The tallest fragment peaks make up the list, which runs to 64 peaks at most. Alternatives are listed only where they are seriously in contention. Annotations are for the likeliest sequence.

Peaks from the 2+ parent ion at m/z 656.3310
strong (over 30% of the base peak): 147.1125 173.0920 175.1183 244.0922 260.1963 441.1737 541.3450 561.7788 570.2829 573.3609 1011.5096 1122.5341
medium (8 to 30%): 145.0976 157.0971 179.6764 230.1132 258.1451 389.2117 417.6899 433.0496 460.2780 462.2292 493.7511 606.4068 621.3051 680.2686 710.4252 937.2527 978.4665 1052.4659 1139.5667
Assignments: y10-17^2 at 561.7788, y1 at 147.1125, y2 at 260.1963, y9 at 1011.5096, y5 at 573.3609, b2 at 173.0920, int QD at 244.0922, y10^2 at 570.2829, y10-17 at 1122.5341, b10 at 1052.4659, y4 at 460.2780, int TQ at 230.1132, y6 at 710.4252, y10 at 1139.5667, b8-18^2 at 417.6899, a2 at 145.0976
Best candidate: ATQDDAHLAELK
Confidence: 99%
Other candidates: none in contention
Modifications: none
Theoretical neutral mass: 1310.6466 Da
Precursor error: +0.6 ppm
Share of listed intensity explained: 56%
Backbone bonds with an ion: 7 of 11
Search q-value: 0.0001
From protein: Small ribosomal subunit protein uS19 (rps-15, Q9XVP0)

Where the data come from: Sample source (organism): Caenorhabditis elegans. Sample details: material: whole worm lysate, RNA bait pulldown; time: gravid adult; medium: NGM plates with E. coli HB101. The proteins had been digested by trypsin. The spectra were recorded on Q Exactive. Where isotope peaks gave a fragment's charge, it was converted to its singly charged m/z.